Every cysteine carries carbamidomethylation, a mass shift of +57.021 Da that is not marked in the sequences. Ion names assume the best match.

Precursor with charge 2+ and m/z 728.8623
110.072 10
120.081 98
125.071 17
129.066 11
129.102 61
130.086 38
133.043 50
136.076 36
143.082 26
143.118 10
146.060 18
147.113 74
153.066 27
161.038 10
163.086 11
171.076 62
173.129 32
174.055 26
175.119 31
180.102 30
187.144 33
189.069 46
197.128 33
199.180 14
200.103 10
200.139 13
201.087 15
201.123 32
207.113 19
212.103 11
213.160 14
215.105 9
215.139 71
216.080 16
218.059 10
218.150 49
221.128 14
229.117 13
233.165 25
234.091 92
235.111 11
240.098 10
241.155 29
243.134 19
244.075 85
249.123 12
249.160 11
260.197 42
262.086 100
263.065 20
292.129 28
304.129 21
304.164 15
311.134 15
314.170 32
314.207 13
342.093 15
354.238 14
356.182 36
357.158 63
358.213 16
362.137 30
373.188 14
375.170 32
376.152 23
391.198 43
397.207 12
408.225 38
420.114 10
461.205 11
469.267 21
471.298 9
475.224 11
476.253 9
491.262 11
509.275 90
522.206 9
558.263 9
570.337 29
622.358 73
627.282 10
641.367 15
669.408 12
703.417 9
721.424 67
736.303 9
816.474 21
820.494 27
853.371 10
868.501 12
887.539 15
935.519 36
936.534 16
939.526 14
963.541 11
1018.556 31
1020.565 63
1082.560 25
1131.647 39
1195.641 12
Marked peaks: 147.11 y_1, 218.15 y_2, 408.23 y_3, 509.28 y_4, 622.36 y_5, 721.42 y_6, 820.49 y_7, 935.52 y_8, 1082.56 y_9, 1195.64 y_10, 262.09 b_2, 375.17 b_3, 522.21 b_4, 736.30 b_6, 129.10 y_1-H2O, 130.09 y_1-NH3, 200.14 y_2-H2O, 201.12 y_2-NH3, 391.20 y_3-NH3, 491.26 y_4-H2O, 703.42 y_6-H2O, 1018.56 y_9-CH4SO, 1131.65 y_10-CH4SO, 244.08 b_2-H2O, 357.16 b_3-H2O, 133.04 a_1, 234.09 a_2, 314.17 internal-DVV, 314.21 internal-VLT, 362.14 internal-M[+15.9949]DV, 376.15 internal-LM[+15.9949]D, 461.21 internal-M[+15.9949]DVV, 475.22 internal-LM[+15.9949]DV, 476.25 internal-LTW[+3.9949]A
Peptide call: CTLM[+15.9949]DVVLTW[+3.9949]AK
Certainty: probable
Modifications: oxidation on M4 and oxidation to kynurenine on W10
Calculated mass: 1455.7102 Da
Intensity explained: 48%
Bonds covered: 10 of 11
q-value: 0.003
Protein's organism: Spodoptera frugiperda
Observed mass: 1455.710 Da

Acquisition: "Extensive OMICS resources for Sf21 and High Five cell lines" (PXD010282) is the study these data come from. Species in the dataset: Spodoptera frugiperda and Trichoplusia ni. Conditions of this sample: strain: Sf21; material: cells; extract: tryptic peptides, high pH reversed-phase prefractionated; method: MaxQuant Andromeda peak list, HCD FTMS. The digest was prepared with trypsin. Peaks come from MaxQuant's processed lists, in which most multiply charged fragments are given as 1+.